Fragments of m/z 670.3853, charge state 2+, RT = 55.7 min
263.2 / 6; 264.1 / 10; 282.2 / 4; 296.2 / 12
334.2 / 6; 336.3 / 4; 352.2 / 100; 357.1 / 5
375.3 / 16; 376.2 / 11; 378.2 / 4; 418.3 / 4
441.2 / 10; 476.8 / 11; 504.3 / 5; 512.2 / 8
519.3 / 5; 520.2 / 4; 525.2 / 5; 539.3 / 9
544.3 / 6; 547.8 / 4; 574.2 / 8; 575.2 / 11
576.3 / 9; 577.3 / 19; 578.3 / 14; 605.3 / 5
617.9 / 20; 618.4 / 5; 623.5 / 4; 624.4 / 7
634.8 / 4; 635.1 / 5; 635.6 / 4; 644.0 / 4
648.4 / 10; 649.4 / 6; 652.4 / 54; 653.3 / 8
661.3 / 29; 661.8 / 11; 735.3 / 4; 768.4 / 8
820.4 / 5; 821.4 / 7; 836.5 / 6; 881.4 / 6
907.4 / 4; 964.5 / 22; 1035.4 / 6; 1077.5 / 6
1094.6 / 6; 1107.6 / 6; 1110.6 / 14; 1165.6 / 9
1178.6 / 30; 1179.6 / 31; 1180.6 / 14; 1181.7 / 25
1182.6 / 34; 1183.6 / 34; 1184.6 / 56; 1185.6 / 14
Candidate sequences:
  [+304.2071]-AGATYIAAAAR	90%
Modified residues: a TMTpro tag on the N-terminus; Formula: C53[13C]7H99N15[15N]2O17; Monoisotopic mass: 1338.7580 Da; Mass error: -1.5 ppm; Share of listed intensity explained: 15%; Protein match: Putative secreted protein (KY5_0310c, A0A291Q1F6); Protein positions: 457-467; Organism: Streptomyces formicae; Order taken from the database: none
Labelled peaks:
- 735.3: y(7)
- 836.5: y(8) +T
- 907.4: y(9) +A
- 964.5: y(10) +G
- 504.3: b(3) +[+304.2071]-AGA
- 605.3: b(4) +T
- 768.4: b(5) +Y
- 881.4: b(6) +I
- 1094.6: b(9) +AAA
- 1165.6: b(10) +A
- 577.3: a(4)
- 661.3: parent-H2O^2

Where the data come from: Organism: Streptomyces formicae. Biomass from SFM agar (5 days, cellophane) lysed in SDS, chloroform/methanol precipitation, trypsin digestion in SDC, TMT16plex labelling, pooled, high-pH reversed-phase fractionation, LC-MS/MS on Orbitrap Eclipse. Sample conditions: material: whole-cell biomass; medium: SFM agar; time: 5 days growth. Digest: trypsin. Peptides were fragmented with CID and the spectra were recorded on Orbitrap Eclipse. The fragment scans are low resolution (about ±0.5 m/z).